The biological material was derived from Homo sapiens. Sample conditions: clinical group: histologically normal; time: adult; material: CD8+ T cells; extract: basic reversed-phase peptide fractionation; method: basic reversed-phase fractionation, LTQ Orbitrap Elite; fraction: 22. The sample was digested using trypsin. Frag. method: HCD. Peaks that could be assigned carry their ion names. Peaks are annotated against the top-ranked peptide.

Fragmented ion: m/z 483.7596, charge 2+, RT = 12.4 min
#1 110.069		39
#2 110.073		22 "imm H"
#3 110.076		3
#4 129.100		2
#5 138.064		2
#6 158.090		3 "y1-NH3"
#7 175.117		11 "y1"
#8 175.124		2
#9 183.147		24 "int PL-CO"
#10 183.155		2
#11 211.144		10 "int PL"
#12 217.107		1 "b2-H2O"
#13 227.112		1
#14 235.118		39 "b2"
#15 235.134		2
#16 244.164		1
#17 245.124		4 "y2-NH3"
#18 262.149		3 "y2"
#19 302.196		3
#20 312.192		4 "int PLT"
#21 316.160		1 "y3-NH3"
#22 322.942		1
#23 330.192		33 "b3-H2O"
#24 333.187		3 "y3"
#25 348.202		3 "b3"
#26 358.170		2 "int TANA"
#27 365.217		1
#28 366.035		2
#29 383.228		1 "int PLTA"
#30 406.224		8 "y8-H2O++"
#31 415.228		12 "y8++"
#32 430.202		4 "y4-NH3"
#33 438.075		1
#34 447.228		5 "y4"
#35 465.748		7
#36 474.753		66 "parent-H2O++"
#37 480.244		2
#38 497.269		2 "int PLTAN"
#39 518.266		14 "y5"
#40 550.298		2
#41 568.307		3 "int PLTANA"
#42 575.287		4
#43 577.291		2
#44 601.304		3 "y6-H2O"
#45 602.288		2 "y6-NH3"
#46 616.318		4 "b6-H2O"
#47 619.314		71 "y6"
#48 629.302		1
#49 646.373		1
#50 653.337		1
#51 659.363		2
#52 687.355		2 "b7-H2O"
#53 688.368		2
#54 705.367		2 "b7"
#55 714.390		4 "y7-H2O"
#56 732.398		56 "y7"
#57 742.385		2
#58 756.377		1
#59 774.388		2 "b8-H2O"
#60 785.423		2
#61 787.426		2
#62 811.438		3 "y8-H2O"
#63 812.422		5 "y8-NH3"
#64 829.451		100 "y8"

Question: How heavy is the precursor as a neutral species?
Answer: 965.505 Da = 2 × (m/z − 1.00728).

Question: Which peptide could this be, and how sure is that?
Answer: HPLTANASR - 99%

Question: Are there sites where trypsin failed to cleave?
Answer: Zero missed sites.

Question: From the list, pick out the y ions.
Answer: y1, y2, y3, y4, y5, y6, y7 and y8.

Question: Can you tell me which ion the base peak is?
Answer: The peak at m/z 829.451 is y8: the last 8 residues (PLTANASR), charge 1+.

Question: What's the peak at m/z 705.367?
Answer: mz=705.367; ion=b7; description=the first 7 residues (HPLTANA), charge 1+